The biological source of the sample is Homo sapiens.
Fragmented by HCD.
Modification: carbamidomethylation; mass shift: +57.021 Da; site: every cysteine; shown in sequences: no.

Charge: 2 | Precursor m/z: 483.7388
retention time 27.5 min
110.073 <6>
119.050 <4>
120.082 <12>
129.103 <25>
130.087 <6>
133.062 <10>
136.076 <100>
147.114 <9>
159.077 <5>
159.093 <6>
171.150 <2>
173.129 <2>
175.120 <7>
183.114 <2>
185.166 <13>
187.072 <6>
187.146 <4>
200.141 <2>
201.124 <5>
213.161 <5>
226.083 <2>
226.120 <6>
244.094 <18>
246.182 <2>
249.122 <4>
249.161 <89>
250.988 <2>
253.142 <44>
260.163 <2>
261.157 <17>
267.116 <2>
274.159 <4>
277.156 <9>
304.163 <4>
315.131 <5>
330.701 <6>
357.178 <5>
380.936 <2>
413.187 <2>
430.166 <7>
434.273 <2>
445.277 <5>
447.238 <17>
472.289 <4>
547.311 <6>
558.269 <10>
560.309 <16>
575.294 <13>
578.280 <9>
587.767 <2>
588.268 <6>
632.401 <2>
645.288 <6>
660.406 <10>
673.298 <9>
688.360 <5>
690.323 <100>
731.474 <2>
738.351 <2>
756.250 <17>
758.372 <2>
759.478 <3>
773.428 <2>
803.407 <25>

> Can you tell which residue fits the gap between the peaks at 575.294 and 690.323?
Here the gap is 115.029, a match for aspartate (D) with its residue mass of 115.027.

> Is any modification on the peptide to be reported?
None to report.

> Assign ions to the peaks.
y1 +K at 147.114 | y2 +N at 261.157 | y3 +W at 447.238 | y4 +Q at 575.294 | y5 +D at 690.323 | y6 +I at 803.407 | b2 +YI at 277.156 | y1-18 at 129.103 | y1-17 at 130.087 | y4-17 at 558.269 | y5-17 at 673.298 | a2 at 249.161 | internal DQ at 244.094 | internal IDQ at 357.178 | immonium Y at 136.076 | immonium W at 159.093

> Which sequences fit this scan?
YIDQWNK
Match confidence: very strong

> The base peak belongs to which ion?
The peak at m/z 690.323 is assigned to y5, which represents the last 5 residues (DQWNK), charge 1+.

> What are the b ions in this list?
b2.